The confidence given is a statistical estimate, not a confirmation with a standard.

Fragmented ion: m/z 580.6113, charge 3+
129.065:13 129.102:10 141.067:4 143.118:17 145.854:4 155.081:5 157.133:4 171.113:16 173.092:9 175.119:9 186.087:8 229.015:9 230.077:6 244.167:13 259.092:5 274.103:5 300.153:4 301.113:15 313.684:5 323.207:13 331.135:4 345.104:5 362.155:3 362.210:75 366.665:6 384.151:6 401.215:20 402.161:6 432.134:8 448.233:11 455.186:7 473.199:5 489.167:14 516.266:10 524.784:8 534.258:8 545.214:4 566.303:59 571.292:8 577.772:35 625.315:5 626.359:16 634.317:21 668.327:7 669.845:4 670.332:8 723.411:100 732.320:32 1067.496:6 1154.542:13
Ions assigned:
129.07	b2+
155.08	internal TA-H2O
173.09	internal TA
175.12	y1+
186.09	b3+
230.08	internal GGD
274.10	internal GDT
301.11	b4+
313.68	y5++
323.21	internal PPK
345.10	internal GDGD
362.21	y6++
384.15	b5-H2O+
401.22	y3+
402.16	b5+
448.23	y8++
455.19	b6-H2O+
473.20	b6+
534.26	y10++
577.77	y11++
625.32	y12-H2O++
626.36	y5+
634.32	y12++
723.41	y6+
1067.50	y10+
1154.54	y11+
Ranked matches:
#1 AGGDTALSGDGDPPKPER: 0.99
Elemental formula: C71H114N22O29; Theoretical neutral mass: 1738.8122 Da; Bond coverage: 12 of 17; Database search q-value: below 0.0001; Protein's organism: Homo sapiens; Precursor neutral mass: 1738.812 Da; Order not fixed by the main ion series: A1-G2, G9-D10, G11-D12, P14-K15, P16-E17

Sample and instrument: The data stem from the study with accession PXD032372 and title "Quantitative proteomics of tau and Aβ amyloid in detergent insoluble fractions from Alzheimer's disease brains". Sample origin: Homo sapiens. The sample: material: frontal cortex; clinical group: Alzheimer's disease. Protease used: trypsin. Instrument used: Orbitrap Eclipse. Fragmentation used: HCD.